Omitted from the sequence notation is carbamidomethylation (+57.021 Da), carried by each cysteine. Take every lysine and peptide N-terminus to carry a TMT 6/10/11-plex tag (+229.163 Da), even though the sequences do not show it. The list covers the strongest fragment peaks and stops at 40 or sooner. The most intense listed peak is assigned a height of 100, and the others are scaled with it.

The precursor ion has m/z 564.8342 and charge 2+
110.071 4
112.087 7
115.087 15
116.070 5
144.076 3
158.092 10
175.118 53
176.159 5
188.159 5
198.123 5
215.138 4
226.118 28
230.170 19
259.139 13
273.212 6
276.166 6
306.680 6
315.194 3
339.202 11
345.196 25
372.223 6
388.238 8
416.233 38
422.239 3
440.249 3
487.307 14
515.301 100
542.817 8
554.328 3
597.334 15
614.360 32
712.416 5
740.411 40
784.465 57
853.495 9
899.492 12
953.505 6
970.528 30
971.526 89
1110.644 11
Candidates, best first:
1) DAVPQLTR: 0.99
Chemical formula: C46[13C]4H86N13[15N]O15
Monoisotopic mass: 1127.6502 Da
Matched intensity: 70%
Bond coverage: 6 of 7
Taxon: Nematostella vectensis
Neutral mass: 1127.654 Da
Order not shown by the fragments: P4-Q5
Labelled peaks: R-NH3 immonium at 112.087; y1-NH3 at 158.092; y1 at 175.118; internal PQ-CO at 198.123; internal LT at 215.138; internal PQ at 226.118; cleaved tag at 230.170; y2-NH3 at 259.139; y2 at 276.166; internal PQL at 339.202; b1 at 345.196; y3-NH3 at 372.223; a2 at 388.238; b2 at 416.233; internal PQLT at 440.249; a3 at 487.307; b3 at 515.301; y5-NH3 at 597.334; y5 at 614.360; a5 at 712.416; b5 at 740.411; y7 at 784.465; b6 at 853.495

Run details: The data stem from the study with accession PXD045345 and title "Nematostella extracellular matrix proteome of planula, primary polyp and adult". The biological material was derived from Nematostella vectensis. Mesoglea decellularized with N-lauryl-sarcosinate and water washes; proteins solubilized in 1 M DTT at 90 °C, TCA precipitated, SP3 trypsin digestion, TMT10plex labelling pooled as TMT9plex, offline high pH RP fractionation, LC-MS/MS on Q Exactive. The sample: material: decellularized mesoglea (extracellular matrix). Digestion enzyme: trypsin. MS used: Q Exactive.